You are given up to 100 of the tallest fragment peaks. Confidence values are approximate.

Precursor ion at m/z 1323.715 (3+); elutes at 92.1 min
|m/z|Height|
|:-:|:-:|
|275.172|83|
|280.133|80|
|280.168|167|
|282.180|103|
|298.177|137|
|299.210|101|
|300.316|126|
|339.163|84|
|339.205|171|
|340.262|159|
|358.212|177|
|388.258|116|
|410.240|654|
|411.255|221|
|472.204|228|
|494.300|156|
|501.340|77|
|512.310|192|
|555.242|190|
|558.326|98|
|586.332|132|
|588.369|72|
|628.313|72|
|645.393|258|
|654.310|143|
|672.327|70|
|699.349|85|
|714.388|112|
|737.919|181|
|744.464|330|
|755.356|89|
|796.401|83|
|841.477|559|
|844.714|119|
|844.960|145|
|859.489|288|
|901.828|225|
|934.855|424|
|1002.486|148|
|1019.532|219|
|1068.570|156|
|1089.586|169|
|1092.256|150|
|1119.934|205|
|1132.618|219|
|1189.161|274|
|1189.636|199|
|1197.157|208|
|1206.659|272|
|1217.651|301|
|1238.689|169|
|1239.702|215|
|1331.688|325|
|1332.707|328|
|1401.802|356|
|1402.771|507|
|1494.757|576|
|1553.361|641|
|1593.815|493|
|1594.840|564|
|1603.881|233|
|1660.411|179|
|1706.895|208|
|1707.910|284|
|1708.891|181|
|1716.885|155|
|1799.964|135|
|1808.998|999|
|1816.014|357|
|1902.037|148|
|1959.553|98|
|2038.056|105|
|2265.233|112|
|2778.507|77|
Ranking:
- LLLPTPTIKQESKDGEENVGLIVYNGAMVDVGSLLQK (0.90)
Elemental formula: C176H294N44O57S
Monoisotopic mass: 3968.1180 Da
Bonds covered: 14 of 36
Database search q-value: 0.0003
Observed mass: 3968.123 Da
Residues whose order the peaks leave open: P4-L21, G26-A27, M28-V29, Q36-K37
Peaks accounted for: 275.17 (y2); 388.26 (y3); 501.34 (y4); 588.37 (y5); 645.39 (y6); 744.46 (y7); 859.49 (y8); 1089.59 (y10); 1217.65 (y12); 1331.69 (y13); 1494.76 (y14); 1593.82 (y15); 1706.90 (y16); 340.26 (b3); 841.48 (y8-H2O); 844.96 (y16-H2O++); 1707.91 (y32-NH3++); 1603.88 (b15-H2O); 472.20 (int EENV)

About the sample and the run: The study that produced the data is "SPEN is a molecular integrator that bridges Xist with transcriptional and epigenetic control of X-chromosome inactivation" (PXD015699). The material is from Mus musculus. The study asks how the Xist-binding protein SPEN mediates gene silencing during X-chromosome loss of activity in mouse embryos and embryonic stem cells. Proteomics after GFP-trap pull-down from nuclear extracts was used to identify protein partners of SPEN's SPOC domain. Sample details: material: nuclear extract; extract: GFP-trap immunoprecipitate. Digestion enzyme: trypsin. Spectra were recorded on Q Exactive HF-X using HCD fragmentation.